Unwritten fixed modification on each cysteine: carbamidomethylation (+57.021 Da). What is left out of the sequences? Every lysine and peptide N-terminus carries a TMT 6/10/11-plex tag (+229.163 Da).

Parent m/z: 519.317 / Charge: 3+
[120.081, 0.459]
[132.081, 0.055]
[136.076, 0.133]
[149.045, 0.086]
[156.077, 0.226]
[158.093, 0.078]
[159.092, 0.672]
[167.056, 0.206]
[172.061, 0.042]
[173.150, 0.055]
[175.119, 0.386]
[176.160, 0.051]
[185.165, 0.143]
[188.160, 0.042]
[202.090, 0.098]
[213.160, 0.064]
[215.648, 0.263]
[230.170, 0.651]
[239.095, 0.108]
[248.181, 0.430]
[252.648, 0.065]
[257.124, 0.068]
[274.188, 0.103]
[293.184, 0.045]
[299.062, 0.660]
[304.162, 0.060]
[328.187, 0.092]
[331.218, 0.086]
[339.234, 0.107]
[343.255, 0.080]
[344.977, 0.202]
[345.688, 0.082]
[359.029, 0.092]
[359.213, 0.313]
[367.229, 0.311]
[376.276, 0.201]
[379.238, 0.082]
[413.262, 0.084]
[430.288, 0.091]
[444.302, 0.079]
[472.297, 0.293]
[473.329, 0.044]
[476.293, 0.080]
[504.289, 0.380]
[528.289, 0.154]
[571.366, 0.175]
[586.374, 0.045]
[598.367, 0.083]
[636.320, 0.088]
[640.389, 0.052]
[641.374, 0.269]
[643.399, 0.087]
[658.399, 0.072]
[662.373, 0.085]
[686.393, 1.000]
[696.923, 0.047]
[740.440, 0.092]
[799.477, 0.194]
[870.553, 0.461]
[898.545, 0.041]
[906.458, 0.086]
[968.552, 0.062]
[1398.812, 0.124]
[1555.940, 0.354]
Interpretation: EIVDLVLDRVR, very high
Elemental formula: C66[13C]4H123N18[15N]O20
Share of listed intensity explained: 48%
Cleavages seen: 9 of 10
Neutral mass: 1554.929 Da
Order not shown by the fragments: L7-D8
Peaks accounted for:
| m/z | ion |
|---|---|
| 175.119 | y1 +R |
| 274.188 | y2 +V |
| 430.288 | y3 +R |
| 215.648 | y3^2 |
| 658.399 | y5 +LD |
| 379.238 | y6^2 +V |
| 870.553 | y7 +L |
| 359.213 | b1 +E |
| 472.297 | b2 +I |
| 571.366 | b3 +V |
| 686.393 | b4 +D |
| 799.477 | b5 +L |
| 898.545 | b6 +V |
| 158.093 | y1-17 |
| 413.262 | y3-17 |
| 528.289 | y4-17 |
| 640.389 | y5-18 |
| 641.374 | y5-17 |
| 740.440 | y6-17 |
| 968.552 | y8-17 |
| 331.218 | a1 |
| 444.302 | a2 |
| 1555.940 | precursor |
| 328.187 | IVD internal |
| 230.170 | intact tag |

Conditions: Recorded for this sample: organism: Eulimnogammarus verrucosus; material: whole body; mixed conditions: heat shock (24.6 °C, 24 h), control 6 °C before and after exposition, pooled reference. Proteolytic enzyme: trypsin. For these measurements the instrument was Q Exactive. Processing: isotope clusters collapsed and converted to charge 1; other peaks left as measured.